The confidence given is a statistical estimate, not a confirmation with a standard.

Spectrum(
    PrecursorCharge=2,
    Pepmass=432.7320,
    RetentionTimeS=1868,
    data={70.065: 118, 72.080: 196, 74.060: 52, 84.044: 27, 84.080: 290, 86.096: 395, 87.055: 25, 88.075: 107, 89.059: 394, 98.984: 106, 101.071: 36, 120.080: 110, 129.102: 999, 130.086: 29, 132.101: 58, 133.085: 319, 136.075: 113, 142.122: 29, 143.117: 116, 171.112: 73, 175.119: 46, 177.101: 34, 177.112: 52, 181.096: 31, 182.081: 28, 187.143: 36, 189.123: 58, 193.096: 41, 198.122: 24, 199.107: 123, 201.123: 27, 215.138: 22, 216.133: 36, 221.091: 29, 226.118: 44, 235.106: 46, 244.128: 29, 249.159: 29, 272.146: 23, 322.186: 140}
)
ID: no peptide assigned

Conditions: Digestion was done with trypsin. Ions fragmented via HCD.